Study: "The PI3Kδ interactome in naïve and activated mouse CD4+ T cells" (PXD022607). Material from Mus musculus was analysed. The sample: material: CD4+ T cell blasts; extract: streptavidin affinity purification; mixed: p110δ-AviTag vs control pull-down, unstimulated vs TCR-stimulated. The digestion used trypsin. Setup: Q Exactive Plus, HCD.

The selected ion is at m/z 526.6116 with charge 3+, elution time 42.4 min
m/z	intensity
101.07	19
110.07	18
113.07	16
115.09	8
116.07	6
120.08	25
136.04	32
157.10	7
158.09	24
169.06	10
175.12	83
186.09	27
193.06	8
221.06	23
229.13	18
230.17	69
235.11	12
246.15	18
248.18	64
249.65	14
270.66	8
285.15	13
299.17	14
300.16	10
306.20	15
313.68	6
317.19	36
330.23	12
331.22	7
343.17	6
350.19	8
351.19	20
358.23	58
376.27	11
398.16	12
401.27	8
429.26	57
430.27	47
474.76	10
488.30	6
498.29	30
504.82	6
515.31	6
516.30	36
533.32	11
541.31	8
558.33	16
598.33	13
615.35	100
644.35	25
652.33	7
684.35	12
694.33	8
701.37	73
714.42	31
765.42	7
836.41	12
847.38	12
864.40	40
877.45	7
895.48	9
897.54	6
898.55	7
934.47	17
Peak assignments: y1 +R (175.12), y2 +A (246.15), y3 +A (317.19), y4 +L (430.27), y5 +Q (558.33), y6 +G (615.35), y7 +V (714.42), y8 +M[+31.9898] (877.45), y9 +G (934.47), b1 +[+229.1629]-Q (358.23), b2 +A (429.26), b3 +S (516.30), b4 +Q (644.35), b5 +G (701.37), b6 +M[+31.9898] (864.40), y1-17 (158.09), y2-17 (229.13), y3-17 (300.16), y5-17 (541.31), y6-17 (598.33), b3-18 (498.29), b5-17 (684.35), b6-17 (847.38), a1 (330.23), a2 (401.27), a3 (488.30), a6 (836.41), VG internal (157.10), QG internal (186.09), GM[+31.9898]-28 internal (193.06), GM[+31.9898] internal (221.06), VGQ internal (285.15), GQL internal (299.17), immonium Q (101.07), cleaved tag (230.17)
Match: [+229.1629]-QASQGM[+31.9898]VGQLAAR
Est. probability: 90%
Could also be: nothing close
Mods: a TMT 6/10/11-plex tag on the N-terminus and dioxidation on M6 | Chemical formula: C61[13C]4H113N20[15N]O22S | Monoisotopic mass: 1576.8194 Da | Intensity explained: 72% | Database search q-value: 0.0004 | Protein: RuvB-like 2 (Ruvbl2, Q9WTM5) | Residues: 41-53 | Stretches of unproven order: none